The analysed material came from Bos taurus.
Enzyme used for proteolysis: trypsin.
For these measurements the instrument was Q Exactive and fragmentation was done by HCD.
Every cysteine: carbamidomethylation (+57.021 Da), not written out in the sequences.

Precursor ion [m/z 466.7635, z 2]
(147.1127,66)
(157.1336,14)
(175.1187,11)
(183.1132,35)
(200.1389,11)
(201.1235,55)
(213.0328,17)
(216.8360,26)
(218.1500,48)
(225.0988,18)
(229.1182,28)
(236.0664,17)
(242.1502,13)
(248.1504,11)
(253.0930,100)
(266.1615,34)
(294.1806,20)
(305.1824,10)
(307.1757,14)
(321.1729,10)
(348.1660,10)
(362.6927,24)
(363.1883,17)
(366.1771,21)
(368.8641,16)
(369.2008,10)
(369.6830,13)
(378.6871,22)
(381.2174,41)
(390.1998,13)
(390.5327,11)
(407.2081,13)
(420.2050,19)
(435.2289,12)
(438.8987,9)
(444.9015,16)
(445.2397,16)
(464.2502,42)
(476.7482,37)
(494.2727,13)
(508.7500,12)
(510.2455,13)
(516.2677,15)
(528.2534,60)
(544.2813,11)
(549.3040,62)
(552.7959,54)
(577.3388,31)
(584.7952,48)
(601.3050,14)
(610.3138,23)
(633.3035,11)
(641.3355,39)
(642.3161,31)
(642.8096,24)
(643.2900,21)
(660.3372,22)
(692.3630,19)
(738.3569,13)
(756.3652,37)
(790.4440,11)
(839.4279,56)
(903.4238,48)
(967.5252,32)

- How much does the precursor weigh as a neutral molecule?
  931.512 Da. Working: subtract the proton mass 1.00728 from the m/z, then multiply by 2.

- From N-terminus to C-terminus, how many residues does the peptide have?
  9 residues long.

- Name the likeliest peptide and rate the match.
  * AALQPFSAK | 0.99

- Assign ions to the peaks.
  - y1, 147.11
- y2, 218.15
- y3, 305.18
- y5, 549.30
- y7, 790.44
- y2-H2O, 200.14
- y2-NH3, 201.12
- y4-NH3, 435.23
- y6-NH3, 660.34
- b5-NH3, 464.25
Probably mixed in: LDHKFDLM(ox)YAK, charge 3, m/z 466.23; its peaks: b2 229.12, b3 366.18, b4 494.27, y5 641.34, b6 756.37, y7 903.42